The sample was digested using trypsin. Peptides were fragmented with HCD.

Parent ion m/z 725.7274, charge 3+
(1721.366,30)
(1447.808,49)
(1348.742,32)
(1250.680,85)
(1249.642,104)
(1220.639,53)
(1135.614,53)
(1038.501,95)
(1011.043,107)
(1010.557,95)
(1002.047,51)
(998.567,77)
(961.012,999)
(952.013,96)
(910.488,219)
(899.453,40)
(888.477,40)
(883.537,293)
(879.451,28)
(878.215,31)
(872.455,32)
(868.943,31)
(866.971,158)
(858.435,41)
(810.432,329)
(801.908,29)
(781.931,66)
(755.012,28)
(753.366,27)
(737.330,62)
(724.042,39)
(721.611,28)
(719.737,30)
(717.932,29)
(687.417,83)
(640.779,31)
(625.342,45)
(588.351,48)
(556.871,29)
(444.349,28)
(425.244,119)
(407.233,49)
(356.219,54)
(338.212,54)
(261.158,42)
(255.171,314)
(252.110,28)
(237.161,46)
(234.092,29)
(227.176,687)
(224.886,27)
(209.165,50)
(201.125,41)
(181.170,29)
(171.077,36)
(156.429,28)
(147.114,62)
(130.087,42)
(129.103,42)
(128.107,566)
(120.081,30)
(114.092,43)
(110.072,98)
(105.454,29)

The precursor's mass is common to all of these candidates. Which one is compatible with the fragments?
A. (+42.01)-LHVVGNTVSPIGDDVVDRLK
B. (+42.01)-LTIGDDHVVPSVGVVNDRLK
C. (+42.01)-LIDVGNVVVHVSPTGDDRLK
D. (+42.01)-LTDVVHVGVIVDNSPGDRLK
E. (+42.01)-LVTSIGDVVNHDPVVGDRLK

E, sequence (+42.01)-LVTSIGDVVNHDPVVGDRLK. b and y ions matched: 2 for A, 2 for B, 2 for C, 3 for D and 17 for E.

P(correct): 99%
Identified fragments: 961.012 (y18^2) | 227.176 (a2) | 128.107 (a1) | 810.432 (y15^2) | 255.171 (b2) | 883.537 (y8) | 910.488 (y17^2) | 866.971 (y16^2) | 425.244 (b4-18) | 110.072 (Imm-H) | 952.013 (y18-18^2) | 1010.557 (y19^2) | 687.417 (y6) | 998.567 (y9) | 781.931 (y14^2) | 147.114 (y1) | 338.212 (b3-18) | 356.219 (b3) | 1135.614 (y10) | 1002.047 (y19-17^2) | 1447.808 (y13) | 588.351 (y5) | 237.161 (b2-18) | 625.342 (y11^2) | 130.087 (y1-17) | 129.103 (y1-18) | 201.125 (int. VT) | 1348.742 (y12) | 719.737 (precursor-18^3) | 801.908 (y15-17^2) | 252.110 (int. NH)